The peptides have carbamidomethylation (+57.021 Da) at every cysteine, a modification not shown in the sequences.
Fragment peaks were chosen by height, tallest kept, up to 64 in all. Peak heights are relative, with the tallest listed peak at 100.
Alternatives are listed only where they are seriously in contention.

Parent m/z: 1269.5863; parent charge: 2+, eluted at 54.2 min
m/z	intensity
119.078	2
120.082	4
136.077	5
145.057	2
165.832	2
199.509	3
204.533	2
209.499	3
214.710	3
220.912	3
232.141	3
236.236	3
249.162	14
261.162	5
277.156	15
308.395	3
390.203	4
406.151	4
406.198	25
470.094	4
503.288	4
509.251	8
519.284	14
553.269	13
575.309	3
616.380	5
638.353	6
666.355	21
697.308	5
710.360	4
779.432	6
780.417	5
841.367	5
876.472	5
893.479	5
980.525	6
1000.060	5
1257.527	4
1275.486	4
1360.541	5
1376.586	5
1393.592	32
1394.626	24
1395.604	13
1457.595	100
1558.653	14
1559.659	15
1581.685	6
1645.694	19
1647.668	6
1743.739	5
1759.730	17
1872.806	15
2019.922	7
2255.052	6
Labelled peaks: 120.082: imm F; 136.077: imm Y; 232.141: y2; 249.162: a2; 261.162: internal-LF; 277.156: b2; 390.203: internal-ELF; 406.198: b3; 503.288: internal-IELF; 509.251: y5; 519.284: b4; 666.355: b5; 697.308: y7; 779.432: b6; 841.367: y9; 893.479: b7; 980.525: b8; 1360.541: y16; 1393.592: y17-64; 1457.595: y17; 1558.653: y18; 1559.659: y18 iso1; 1581.685: y19-64; 1645.694: y19; 1759.730: y20; 1872.806: y21
Leading candidate: YIELFLNSTPGGGSGM(+15.99)GGSGMGGYGR
Estimated confidence: good, 90%
Close rivals: nothing close
Modifications: oxidation on M16
Chemical formula: C108H164N30O37S2
Mass error: +10.5 ppm
Explained intensity: 71%
Bonds covered: 13 of 25
Observed mass: 2537.158 Da
Residues the ladder does not order: Y1-I2, G11-G17, G18-S19, G20-M21, G22-Y24, G25-R26

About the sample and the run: The biological source of the sample is Homo sapiens. Fragment ions were generated by HCD.